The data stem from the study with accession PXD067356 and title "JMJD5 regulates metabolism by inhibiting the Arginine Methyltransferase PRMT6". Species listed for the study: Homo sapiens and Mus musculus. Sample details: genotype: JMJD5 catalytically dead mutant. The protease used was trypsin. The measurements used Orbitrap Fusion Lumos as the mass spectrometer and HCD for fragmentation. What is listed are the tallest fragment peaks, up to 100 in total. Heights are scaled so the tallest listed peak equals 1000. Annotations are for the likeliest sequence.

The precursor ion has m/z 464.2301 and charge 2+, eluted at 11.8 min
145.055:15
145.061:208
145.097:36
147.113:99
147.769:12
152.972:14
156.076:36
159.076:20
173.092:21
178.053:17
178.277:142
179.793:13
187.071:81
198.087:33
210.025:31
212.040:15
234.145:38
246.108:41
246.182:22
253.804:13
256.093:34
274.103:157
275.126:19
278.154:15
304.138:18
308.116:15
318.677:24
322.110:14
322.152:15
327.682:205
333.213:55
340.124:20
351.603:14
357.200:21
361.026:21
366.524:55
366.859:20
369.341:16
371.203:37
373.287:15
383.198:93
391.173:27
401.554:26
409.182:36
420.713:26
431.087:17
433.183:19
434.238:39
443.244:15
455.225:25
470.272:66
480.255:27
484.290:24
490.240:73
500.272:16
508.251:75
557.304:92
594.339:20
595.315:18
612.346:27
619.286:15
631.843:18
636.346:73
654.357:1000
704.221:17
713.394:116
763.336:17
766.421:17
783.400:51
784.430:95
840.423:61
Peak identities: 145.06 [b(2)] | 147.11 [y(1)] | 159.08 [GE-CO internal] | 187.07 [GE internal] | 246.11 [a(3)] | 246.18 [y(2)] | 256.09 [b(3)-H2O] | 274.10 [b(3)] | 304.14 [PSH-H2O internal] | 318.68 [y(6)-H2O^2] | 322.15 [PSH internal] | 327.68 [y(6)^2] | 333.21 [y(3)] | 383.20 [y(7)-H2O^2] | 391.17 [b(8)^2] | 409.18 [PSHS internal] | 420.71 [y(8)^2] | 455.23 [precursor-H2O^2] | 470.27 [y(4)] | 508.25 [PSHSV internal] | 557.30 [y(5)] | 636.35 [y(6)-H2O] | 654.36 [y(6)] | 763.34 [b(8)-H2O] | 783.40 [y(7)] | 840.42 [y(8)]
Best hit: SGEPSHSVK, probability 99%
Modified residues: none | Theoretical neutral mass: 926.4458 Da | Matched intensity: 67% | Cleavages seen: 8 of 8 | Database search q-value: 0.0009 | Precursor neutral mass: 926.446 Da | Specificity: one end was not made by the enzyme